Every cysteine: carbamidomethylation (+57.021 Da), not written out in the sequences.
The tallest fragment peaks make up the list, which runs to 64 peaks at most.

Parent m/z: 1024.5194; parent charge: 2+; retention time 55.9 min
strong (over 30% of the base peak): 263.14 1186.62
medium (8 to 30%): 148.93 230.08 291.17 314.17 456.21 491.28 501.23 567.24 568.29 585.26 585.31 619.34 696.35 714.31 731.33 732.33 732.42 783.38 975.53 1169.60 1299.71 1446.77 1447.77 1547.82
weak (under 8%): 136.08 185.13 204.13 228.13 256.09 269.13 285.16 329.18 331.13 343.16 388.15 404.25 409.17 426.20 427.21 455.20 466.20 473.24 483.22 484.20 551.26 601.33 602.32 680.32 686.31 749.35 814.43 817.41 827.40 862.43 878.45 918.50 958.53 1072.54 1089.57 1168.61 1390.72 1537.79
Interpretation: GTDNLTFLPNGWLQSLSGK
ID confidence: probable, 90%
Calculated monoisotopic mass: 2047.0375 Da
Precursor mass error: -6.4 ppm
Share of listed intensity explained: 59%
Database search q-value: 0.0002
Termini: one end was not made by the enzyme
Annotation: 204.13 -> y2, 228.13 -> int NL, 230.08 -> int DN, 256.09 -> b3-H2O, 269.13 -> int PNG, 291.17 -> y3, 329.18 -> int NLT, 331.13 -> int TDN, 343.16 -> int DNL, 388.15 -> b4, 404.25 -> y4, 455.20 -> int PNGW, 473.24 -> a5, 483.22 -> b5-H2O, 484.20 -> b5-NH3, 491.28 -> y5, 501.23 -> b5, 568.29 -> int PNGWL, 585.26 -> b6-NH3, 601.33 -> y6-H2O, 602.32 -> y6-NH3, 619.34 -> y6, 696.35 -> int PNGWLQ, 731.33 -> b7-H2O, 732.42 -> y7, 749.35 -> b7, 862.43 -> b8, 918.50 -> y8, 975.53 -> y9, 1072.54 -> y10-NH3, 1089.57 -> y10, 1168.61 -> y11-H2O, 1169.60 -> y11-NH3, 1186.62 -> y11, 1299.71 -> y12, 1446.77 -> y13, 1447.77 -> y13 M+1, 1547.82 -> y14

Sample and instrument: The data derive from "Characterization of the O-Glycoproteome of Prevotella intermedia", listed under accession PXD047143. The sample analysed here came from Prevotella intermedia ATCC 25611 = DSM 20706. Sample conditions: strain: ATCC 25611. Proteins were proteolysed with trypsin. Instrument for these spectra: Orbitrap Fusion Lumos.